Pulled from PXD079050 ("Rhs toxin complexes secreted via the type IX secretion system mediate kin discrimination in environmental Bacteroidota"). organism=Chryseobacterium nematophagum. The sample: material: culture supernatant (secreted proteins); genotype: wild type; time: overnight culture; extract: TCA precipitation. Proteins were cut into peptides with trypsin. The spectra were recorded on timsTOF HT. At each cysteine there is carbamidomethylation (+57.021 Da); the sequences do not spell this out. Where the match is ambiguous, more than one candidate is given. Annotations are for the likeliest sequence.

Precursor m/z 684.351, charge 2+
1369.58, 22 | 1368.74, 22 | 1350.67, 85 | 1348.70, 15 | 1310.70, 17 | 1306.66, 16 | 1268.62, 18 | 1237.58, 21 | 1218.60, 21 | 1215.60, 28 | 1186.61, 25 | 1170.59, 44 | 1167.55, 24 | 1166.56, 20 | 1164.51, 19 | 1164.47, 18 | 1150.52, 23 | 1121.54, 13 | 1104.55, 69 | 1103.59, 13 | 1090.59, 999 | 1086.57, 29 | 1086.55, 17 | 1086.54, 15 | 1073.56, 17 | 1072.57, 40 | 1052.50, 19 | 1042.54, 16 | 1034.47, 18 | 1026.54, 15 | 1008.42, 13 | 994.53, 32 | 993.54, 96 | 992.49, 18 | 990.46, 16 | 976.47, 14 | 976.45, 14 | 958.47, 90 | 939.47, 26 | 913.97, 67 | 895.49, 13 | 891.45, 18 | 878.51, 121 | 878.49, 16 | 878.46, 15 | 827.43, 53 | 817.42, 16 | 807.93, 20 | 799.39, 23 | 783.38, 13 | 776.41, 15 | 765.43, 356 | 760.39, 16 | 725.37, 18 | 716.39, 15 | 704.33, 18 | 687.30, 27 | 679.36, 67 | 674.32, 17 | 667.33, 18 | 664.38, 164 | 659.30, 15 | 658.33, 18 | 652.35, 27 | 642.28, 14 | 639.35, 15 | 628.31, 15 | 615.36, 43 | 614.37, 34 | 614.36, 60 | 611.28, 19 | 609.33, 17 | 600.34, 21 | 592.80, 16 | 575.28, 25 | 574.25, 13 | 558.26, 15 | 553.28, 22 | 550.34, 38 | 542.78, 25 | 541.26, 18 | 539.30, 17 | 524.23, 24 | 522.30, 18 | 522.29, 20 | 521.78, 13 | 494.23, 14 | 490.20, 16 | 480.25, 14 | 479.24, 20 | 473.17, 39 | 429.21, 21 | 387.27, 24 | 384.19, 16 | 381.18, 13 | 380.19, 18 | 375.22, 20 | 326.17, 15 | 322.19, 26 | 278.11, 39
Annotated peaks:
| m/z | ion |
|---|---|
| 387.27 | y3 |
| 550.34 | y4 |
| 664.38 | y5 |
| 765.43 | y6 |
| 878.51 | y7 |
| 993.54 | y8 |
| 1090.59 | y9 |
| 278.11 | b2 |
| 490.20 | b4 |
| 704.33 | b6 |
| 1072.57 | y9-H2O |
| 1073.56 | y9-NH3 |
| 1186.61 | y10-H2O |
| 473.17 | b4-NH3 |
| 687.30 | b6-NH3 |
| 326.17 | internal PDI |
| 541.26 | internal PDITN |
Possible peptides: {"YNPDITNYIVR": 0.99}
Mods: none
Elemental formula: C62H94N16O19
Monoisotopic mass: 1366.6881 Da
Neutral mass: 1366.687 Da
Order not shown by the fragments: Y1-N2, I9-R11